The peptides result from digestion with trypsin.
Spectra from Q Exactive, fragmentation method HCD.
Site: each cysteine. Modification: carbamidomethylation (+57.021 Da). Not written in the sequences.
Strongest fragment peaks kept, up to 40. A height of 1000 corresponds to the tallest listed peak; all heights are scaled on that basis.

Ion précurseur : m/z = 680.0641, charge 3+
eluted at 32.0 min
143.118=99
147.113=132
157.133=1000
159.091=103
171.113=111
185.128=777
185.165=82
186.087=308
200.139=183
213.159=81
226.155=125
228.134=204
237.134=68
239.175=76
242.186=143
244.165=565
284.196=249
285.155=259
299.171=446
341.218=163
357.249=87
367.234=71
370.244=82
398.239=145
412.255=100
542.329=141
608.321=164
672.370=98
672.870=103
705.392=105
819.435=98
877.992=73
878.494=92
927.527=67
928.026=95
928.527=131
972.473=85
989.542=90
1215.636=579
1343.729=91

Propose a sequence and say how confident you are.
AIVANLLKPEGLNYGQLPK [99%]

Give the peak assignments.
{"143.118": "internal VA-CO", "147.113": "y1", "157.133": "a2", "171.113": "internal VA", "185.128": "b2", "185.165": "internal IV-CO", "186.087": "internal AN", "200.139": "internal NL-CO", "213.159": "internal IV", "226.155": "y2-H2O", "228.134": "internal NL", "242.186": "internal LK", "244.165": "y2", "284.196": "b3", "285.155": "internal VAN", "299.171": "internal ANL", "341.218": "internal NLL", "357.249": "y3", "398.239": "internal IVAN", "412.255": "internal ANLL", "542.329": "y5", "608.321": "y11++", "672.370": "y12++", "672.870": "y12++ iso1", "705.392": "y6", "819.435": "y7", "877.992": "y16++", "878.494": "y16++ iso1", "927.527": "y17++", "928.026": "y17++ iso1", "928.527": "y17++ iso2", "989.542": "y9", "1215.636": "y11", "1343.729": "y12"}

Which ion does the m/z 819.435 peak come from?
The signal at m/z 819.435 is annotated y7: the last 7 residues (NYGQLPK), charge 1+.